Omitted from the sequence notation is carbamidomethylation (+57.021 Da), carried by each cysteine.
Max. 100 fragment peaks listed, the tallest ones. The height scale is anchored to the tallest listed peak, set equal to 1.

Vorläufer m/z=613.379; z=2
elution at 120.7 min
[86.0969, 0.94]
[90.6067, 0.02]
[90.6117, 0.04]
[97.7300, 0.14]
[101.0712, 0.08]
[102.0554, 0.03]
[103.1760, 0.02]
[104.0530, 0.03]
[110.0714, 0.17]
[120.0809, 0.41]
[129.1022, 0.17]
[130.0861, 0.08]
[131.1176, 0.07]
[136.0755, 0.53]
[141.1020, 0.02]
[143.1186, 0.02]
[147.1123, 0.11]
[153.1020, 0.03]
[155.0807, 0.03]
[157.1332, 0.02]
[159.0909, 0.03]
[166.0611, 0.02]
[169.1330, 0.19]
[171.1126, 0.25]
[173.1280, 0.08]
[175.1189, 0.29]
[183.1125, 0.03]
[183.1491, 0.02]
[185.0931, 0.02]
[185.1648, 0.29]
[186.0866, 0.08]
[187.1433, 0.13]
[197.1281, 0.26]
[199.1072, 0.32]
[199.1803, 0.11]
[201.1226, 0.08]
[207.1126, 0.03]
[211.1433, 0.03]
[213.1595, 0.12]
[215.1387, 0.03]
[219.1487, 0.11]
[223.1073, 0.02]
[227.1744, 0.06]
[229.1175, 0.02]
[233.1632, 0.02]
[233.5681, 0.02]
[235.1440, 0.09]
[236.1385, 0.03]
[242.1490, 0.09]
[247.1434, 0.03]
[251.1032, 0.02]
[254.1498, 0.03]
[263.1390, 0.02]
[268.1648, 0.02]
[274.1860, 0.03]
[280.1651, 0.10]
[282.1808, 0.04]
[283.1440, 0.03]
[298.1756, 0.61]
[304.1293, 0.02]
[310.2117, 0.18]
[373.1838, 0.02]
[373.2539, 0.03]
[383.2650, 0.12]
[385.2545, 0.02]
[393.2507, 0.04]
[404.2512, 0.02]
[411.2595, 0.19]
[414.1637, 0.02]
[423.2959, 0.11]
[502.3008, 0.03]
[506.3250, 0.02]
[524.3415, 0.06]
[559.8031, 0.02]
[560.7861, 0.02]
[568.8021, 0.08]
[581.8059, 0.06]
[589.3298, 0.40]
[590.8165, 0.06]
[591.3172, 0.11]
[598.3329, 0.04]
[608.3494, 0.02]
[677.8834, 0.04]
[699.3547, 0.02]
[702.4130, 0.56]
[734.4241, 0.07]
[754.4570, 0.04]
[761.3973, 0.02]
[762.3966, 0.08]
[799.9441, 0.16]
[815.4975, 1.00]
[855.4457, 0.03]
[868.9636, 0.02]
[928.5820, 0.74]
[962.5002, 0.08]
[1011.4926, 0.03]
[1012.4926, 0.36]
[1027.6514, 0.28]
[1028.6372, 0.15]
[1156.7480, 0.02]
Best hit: TPVILISEVVR (99%)
PTMs: none; Elemental formula: C56H100N14O16; Share of listed intensity explained: 62%; Backbone bonds with an ion: 9 of 10; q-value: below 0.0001; Protein match: Huntingtin (Htt, P42859); Residues: 2669-2679; Precursor neutral mass: 1224.743 Da
Labelled peaks: y1 (175.12) | y2 (274.19) | y3 (373.25) | y4 (502.30) | y5 (589.33) | y6 (702.41) | y7 (815.50) | y8 (928.58) | y9 (1027.65) | b2 (199.11) | b3 (298.18) | b4 (411.26) | b5 (524.34) | b3-H2O (280.17) | b4-H2O (393.25) | a2 (171.11) | a4 (383.27) | PV-CO internal (169.13) | IS-CO internal (173.13) | IS-H2O internal (183.11) | VI-CO internal (185.16) | PV internal (197.13) | IL-CO internal (199.18) | IS internal (201.12) | VI internal (213.16) | IL internal (227.17) | EV internal (229.12) | PVI internal (310.21) | PVIL internal (423.30) | immonium L/I (86.10) | immonium E (102.06)

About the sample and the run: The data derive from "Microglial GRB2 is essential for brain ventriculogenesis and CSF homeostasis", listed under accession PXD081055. The analysed material came from Mus musculus. The sample: material: whole brain; genotype: microglia-specific Grb2 knockout (Cx3cr1-Cre Grb2 fl/fl); health: hydrocephalus. The enzyme used for digestion was trypsin. Setup: Q Exactive Plus, HCD.